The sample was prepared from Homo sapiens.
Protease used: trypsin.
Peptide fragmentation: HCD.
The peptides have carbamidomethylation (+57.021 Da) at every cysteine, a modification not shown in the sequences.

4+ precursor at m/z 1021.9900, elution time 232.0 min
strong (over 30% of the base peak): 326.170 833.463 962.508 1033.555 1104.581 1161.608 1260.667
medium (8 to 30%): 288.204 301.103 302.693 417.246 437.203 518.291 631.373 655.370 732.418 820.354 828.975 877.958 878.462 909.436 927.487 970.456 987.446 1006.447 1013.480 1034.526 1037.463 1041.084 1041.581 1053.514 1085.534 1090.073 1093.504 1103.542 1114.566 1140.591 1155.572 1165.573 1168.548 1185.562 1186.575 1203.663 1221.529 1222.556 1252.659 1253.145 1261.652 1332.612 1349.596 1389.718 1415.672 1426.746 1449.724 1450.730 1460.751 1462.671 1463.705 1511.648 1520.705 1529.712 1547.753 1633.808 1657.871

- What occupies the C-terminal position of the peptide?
  Arginine, written R.

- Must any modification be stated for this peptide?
  Yes, it is modified: acetylation on the N-terminus.

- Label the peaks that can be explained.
  288.204	y2+
417.246	y3+
518.291	y4+
631.373	y5+
732.418	y6+
833.463	y7+
962.508	y8+
1033.555	y9+
1104.581	y10+
1161.608	y11+
1260.667	y12+
1389.718	y13+
1460.751	y14+
1547.753	y15+
301.103	b2+
820.354	b6+
1006.447	b7+
1093.504	b8+
1221.529	b9+
1349.596	b10+
1462.671	b11+
1657.871	y16-H2O+

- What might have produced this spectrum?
  1. [Acetyl]-EELDKYWSQQIEESTTVVTTQSAEVGAAETTLTELR, probability 0.99

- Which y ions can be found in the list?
  y2, y3, y4, y5, y6, y7, y8, y9, y10, y11, y12, y13, y14 and y15.

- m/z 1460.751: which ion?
  What appears at m/z 1460.751 is y14+, namely the last 14 residues (AEVGAAETTLTELR), charge 1+.